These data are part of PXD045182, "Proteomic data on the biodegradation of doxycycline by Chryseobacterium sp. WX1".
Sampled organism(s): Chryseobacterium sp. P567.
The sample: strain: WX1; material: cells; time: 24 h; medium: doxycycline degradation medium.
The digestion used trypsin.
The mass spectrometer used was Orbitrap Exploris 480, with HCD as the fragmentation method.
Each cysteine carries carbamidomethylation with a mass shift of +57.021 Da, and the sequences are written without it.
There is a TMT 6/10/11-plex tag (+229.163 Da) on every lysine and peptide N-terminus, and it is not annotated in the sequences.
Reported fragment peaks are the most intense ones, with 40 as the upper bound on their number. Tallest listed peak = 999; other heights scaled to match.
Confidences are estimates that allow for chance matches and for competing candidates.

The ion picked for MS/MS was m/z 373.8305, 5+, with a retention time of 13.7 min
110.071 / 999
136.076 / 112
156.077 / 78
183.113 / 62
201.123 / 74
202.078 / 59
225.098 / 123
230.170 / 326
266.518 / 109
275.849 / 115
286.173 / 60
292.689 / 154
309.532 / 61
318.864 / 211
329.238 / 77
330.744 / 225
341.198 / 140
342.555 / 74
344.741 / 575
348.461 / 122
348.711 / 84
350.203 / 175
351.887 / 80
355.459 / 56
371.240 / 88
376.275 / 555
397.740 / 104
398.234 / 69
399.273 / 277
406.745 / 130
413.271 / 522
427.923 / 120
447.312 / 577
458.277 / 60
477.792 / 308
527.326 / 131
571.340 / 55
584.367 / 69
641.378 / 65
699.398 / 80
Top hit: TKHEVIN(deam)HAK, probability 99%
Mods: deamidation on N7
Monoisotopic mass: 1864.1139 Da
Mass error: +1.2 ppm
Explained intensity: 71%
Bond coverage: 8 of 9
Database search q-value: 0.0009
Observed mass: 1864.116 Da
Annotated peaks: 376.275 is y1 +K, 447.312 is y2 +A, 584.367 is y3 +H, 292.689 is y3++, 699.398 is y4 +N(deam), 350.203 is y4++, 406.745 is y5++ +I, 344.741 is b2++ +TK, 413.271 is b3++ +H, 275.849 is b3+++, 477.792 is b4++ +E, 318.864 is b4+++, 527.326 is b5++ +V, 351.887 is b5+++, 641.378 is b7++ +IN(deam), 427.923 is b7+++, 398.234 is y5-NH3++, 110.071 is imm H, 230.170 is intact tag